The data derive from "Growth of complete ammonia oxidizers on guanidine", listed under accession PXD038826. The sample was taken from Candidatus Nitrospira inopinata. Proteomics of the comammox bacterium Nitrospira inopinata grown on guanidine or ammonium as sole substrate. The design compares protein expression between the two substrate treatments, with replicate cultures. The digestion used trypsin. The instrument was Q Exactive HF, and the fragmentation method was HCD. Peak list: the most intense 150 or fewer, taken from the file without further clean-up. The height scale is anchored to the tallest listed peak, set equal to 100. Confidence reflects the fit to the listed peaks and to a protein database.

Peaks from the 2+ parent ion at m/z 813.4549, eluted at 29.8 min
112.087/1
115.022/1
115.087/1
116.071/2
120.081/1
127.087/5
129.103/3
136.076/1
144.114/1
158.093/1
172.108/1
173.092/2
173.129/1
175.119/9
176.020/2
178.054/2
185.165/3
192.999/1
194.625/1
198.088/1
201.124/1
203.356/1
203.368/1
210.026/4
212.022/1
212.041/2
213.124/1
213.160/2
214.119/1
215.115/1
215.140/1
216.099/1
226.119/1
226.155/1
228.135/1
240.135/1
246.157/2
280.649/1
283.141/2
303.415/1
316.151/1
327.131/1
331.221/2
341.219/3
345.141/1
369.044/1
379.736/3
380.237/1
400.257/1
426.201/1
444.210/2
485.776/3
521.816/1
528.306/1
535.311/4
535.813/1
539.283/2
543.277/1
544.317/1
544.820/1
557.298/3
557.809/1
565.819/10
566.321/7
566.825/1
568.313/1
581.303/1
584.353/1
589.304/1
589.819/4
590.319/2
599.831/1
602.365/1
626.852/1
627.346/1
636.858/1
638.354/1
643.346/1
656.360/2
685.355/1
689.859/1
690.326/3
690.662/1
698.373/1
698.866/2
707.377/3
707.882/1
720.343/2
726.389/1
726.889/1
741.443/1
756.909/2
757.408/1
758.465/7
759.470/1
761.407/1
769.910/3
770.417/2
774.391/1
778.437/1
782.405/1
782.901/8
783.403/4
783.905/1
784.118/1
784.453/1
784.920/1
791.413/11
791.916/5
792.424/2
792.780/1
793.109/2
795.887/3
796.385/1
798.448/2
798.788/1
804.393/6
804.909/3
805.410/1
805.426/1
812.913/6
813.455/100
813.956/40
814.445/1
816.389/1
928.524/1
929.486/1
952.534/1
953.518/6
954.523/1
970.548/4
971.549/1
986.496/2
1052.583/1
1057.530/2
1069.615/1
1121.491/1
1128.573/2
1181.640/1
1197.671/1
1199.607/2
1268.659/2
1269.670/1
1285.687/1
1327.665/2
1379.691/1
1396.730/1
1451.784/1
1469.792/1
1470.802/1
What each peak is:
ion	m/z
y(1)	175.12
y(2)	331.22
y(6)	758.47
y(8)	970.55
y(8)(2+)	485.78
y(9)	1069.62
y(9)(2+)	535.31
y(10)(2+)	599.83
y(11)	1285.69
y(11)(2+)	643.35
y(12)(2+)	707.38
y(13)(2+)	756.91
b(2)	213.16
b(3)	341.22
b(5)	557.30
b(6)	656.36
b(13)	1451.78
b(13)(2+)	726.39
y(1)-NH3	158.09
y(6)-NH3	741.44
y(8)-H2O	952.53
y(8)-NH3	953.52
y(9)-NH3	1052.58
y(10)-NH3	1181.64
y(11)-NH3	1268.66
y(12)-NH3	1396.73
y(12)-H2O(2+)	698.37
y(12)-NH3(2+)	698.87
b(5)-H2O	539.28
b(6)-H2O	638.35
a(2)	185.17
parent(2+)	813.46
int. SEV	316.15
int. PDN	327.13
int. QSE	345.14
int. VPDN	426.20
int. VQSE	444.21
imm(R-NH3)	112.09
y(9)(2+) M+1	535.81
y(12)(2+) M+1	707.88
b(13)(2+) M+1	726.89
y(13)(2+) M+1	757.41
y(6) M+1	759.47
parent(2+) M+1	813.96
y(8)-NH3 M+1	954.52
y(8) M+1	971.55
y(11)-NH3 M+1	1269.67
Rank 1: IVQSEVPDNLLSRR (confidence 0.99)
Modifications: none | Precursor mass error: +3.4 ppm | Intensity explained: 56% | Backbone bonds with an ion: 9 of 13 | Source protein: Negative regulator of genetic competence ClpC/MecB (clpC, A0A0S4KTH2) | Residues: 222-235 | Residues whose order the peaks leave open: P7-D8, N9-S12